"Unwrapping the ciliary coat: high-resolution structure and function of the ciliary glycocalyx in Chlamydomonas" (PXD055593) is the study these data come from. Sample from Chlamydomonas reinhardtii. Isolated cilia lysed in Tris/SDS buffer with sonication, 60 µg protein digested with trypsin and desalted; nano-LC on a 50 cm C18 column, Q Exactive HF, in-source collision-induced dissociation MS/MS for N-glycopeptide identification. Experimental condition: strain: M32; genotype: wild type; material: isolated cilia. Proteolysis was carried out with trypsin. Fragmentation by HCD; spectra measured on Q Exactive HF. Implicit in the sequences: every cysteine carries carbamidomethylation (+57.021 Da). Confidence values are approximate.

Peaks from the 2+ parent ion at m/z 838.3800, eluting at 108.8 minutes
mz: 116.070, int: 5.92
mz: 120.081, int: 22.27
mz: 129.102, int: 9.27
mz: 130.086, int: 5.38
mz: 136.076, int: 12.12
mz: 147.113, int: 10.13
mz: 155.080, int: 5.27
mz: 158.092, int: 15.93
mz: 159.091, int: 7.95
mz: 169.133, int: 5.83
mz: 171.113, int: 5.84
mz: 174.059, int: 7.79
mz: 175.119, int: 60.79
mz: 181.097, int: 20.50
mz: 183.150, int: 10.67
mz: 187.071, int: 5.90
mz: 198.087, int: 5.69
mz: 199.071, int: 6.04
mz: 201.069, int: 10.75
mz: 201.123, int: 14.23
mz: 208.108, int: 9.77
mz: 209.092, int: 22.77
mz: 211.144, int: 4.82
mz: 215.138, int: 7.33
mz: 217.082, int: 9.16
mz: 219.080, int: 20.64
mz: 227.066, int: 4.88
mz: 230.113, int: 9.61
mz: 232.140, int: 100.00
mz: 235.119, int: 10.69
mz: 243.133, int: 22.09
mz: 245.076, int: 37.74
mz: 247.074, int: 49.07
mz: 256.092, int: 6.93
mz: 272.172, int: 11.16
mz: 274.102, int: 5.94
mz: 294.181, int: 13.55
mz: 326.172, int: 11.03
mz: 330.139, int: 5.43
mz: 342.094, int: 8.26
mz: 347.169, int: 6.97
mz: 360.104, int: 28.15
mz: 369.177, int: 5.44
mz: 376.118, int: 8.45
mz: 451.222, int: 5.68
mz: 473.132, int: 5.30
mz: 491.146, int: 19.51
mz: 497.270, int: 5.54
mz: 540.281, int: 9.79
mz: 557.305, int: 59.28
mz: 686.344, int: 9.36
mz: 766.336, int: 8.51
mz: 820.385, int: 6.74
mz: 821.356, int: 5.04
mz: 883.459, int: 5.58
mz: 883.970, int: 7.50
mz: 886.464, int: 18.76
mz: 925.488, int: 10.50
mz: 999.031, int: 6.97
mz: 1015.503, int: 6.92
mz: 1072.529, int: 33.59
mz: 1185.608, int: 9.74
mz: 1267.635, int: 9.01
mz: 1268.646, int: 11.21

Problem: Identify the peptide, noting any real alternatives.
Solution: MDEDIGESLEPLDGR
P(correct): 0.99

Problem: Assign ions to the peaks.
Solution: 232.140 (y2), 175.119 (y1), 557.305 (y5), 247.074 (b2), 245.076 (internal-DE), 1072.529 (y10), 360.104 (internal-DED), 243.133 (internal-LE), 219.080 (a2), 491.146 (b4), 886.464 (y8), 158.092 (y1-NH3), 201.123 (internal-SL), 326.172 (internal-PLD), 183.150 (internal-PL-CO), 540.281 (y5-NH3), 1185.608 (y11), 686.344 (y6), 217.082 (internal-ES), 376.118 (b3), 342.094 (internal-DED-H2O), 215.138 (internal-LE-CO), 347.169 (y3), 256.092 (internal-GES-H2O), 1015.503 (y9), 199.071 (internal-ES-H2O), 274.102 (internal-GES), 187.071 (internal-GE), 171.113 (internal-IG), 330.139 (y3-NH3), 473.132 (b4-H2O), 227.066 (internal-DE-H2O), 211.144 (internal-PL)

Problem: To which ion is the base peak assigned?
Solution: Ion y2 is the peak at m/z 232.140: the last 2 residues (GR), charge 1+.

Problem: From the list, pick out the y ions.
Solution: y1, y2, y3, y5, y6, y8, y9, y10 and y11.

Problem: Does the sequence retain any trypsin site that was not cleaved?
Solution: It has none.